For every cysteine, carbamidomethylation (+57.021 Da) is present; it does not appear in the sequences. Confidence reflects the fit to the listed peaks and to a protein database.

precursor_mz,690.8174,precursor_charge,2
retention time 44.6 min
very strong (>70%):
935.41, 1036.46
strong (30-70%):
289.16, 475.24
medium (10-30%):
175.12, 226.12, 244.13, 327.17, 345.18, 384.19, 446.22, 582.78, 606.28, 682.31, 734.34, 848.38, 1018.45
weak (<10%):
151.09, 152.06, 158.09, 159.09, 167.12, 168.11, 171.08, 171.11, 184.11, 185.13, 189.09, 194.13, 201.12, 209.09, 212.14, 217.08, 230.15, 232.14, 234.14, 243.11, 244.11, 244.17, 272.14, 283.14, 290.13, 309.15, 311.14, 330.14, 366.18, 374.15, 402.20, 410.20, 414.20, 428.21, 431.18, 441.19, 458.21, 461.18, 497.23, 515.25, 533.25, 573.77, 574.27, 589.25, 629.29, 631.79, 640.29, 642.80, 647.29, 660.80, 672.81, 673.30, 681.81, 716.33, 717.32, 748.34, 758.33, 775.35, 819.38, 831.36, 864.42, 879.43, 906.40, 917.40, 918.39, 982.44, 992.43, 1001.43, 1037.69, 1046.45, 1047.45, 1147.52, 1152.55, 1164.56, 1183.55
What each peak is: 175.12: y1 +R | 232.14: y2 +G | 289.16: y3 +G | 475.24: y4 +W | 606.28: y5 +M | 734.34: y6 +Q | 848.38: y7 +N | 935.41: y8 +S | 1036.46: y9 +T | 1164.56: y10 +K | 582.78: y10++ | 640.29: y11++ +D | 217.08: b2 +TD | 345.18: b3 +K | 446.22: b4 +T | 533.25: b5 +S | 775.35: b7 +NQ | 906.40: b8 +M | 158.09: y1-NH3 | 272.14: y3-NH3 | 458.21: y4-NH3 | 589.25: y5-NH3 | 717.32: y6-NH3 | 831.36: y7-NH3 | 917.40: y8-H2O | 918.39: y8-NH3 | 1018.45: y9-H2O | 1147.52: y10-NH3 | 573.77: y10-H2O++ | 574.27: y10-NH3++ | 327.17: b3-H2O | 428.21: b4-H2O | 515.25: b5-H2O | 629.29: b6-H2O | 758.33: b7-NH3 | 189.09: a2 | 681.81: precursor-H2O++ | 682.31: precursor-NH3++ | 212.14: internal KT-H2O | 230.15: internal KT | 243.11: internal NQ | 244.11: internal WG | 244.13: internal DK | 330.14: internal SNQ | 374.15: internal NQM | 461.18: internal SNQM | 159.09: immonium W
Likeliest peptide: TDKTSNQMWGGR
Confidence: almost certain
Molecular formula: C56H89N19O20S | Calculated monoisotopic mass: 1379.6252 Da | Intensity explained: 81% | Bond coverage: 11 of 11 | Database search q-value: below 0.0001 | Organism: Ruegeria pomeroyi | Precursor neutral mass: 1379.620 Da

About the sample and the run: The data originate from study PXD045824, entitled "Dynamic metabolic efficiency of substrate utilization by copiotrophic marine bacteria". The study covers Alteromonas macleodii and Ruegeria pomeroyi DSS-3. Conditions of this sample: strain: DSS-3; material: cells; medium: acetate. Proteins were subjected to digestion with trypsin. Instrument of acquisition: Orbitrap Fusion.